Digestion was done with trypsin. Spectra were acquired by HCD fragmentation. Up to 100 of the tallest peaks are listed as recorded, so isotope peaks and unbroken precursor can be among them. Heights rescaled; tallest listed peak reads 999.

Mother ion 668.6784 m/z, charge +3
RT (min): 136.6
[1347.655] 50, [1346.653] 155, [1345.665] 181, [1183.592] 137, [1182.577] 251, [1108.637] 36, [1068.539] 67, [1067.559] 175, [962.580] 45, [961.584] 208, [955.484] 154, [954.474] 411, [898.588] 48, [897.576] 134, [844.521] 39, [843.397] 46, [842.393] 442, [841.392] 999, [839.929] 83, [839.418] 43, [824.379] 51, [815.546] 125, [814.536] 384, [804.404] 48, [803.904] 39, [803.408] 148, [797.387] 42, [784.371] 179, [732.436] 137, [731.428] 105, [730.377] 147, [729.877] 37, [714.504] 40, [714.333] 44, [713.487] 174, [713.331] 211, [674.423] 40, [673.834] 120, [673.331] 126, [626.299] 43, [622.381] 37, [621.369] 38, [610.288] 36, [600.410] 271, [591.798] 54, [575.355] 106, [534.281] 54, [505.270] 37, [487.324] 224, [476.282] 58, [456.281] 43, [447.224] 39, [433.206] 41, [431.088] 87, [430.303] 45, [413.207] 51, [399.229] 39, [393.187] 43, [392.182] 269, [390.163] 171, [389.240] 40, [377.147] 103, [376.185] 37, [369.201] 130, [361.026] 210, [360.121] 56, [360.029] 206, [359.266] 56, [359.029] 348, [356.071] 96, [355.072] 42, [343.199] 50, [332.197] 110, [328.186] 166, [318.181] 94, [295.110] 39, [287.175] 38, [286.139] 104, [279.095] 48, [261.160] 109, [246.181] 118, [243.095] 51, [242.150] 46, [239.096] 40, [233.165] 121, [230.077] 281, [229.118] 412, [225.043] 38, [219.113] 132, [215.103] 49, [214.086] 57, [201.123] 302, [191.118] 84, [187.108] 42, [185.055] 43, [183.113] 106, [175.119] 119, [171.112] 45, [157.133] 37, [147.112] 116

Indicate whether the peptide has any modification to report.
Yes, the peptide is modified: carbamidomethylation on H16.

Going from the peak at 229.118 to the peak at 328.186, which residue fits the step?
The match is valine (V): gap 99.068, residue mass 99.068.

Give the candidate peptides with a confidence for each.
LDVAFLYDLLGASQEH[Carbamidomethyl]R - 90%

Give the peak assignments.
841.392 [y7]; 842.393 [y7 M+1]; 229.118 [b2]; 954.474 [y8]; 201.123 [a2]; 392.182 [internal-LYD]; 1182.577 [y10]; 713.331 [y5]; 1345.665 [y11]; 784.371 [y6]; 1067.559 [y9]; 328.186 [b3]; 955.484 [y8 M+1]; 803.408 [y13 2+]; 369.201 [y2]; 673.331 [y11 2+]; 673.834 [y11 2+ M+1]; 175.119 [y1]; 332.197 [internal-AFL]; 286.139 [internal-DVA]; 318.181 [internal-VAF]; 591.798 [y10 2+]; 534.281 [y9 2+]; 824.379 [y7-NH3]; 804.404 [y13 2+ M+2]; 242.150 [internal-LGA]; 843.397 [y7 M+2]; 714.333 [y5 M+1]; 626.299 [y4]; 393.187 [internal-LYD M+1]; 433.206 [internal-DVAF]; 399.229 [b4]; 803.904 [y13 2+ M+1]; 729.877 [y12 2+]

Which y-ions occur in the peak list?
y1, y2, y4, y5, y6, y7, y8, y9, y10, y11, y12 and y13.

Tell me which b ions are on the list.
b2, b3 and b4.

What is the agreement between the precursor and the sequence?
Expected m/z 668.6777; deviation +1.1 ppm.

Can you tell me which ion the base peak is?
It is y7 at m/z 841.392: the last 7 residues (GASQEHR), charge 1+.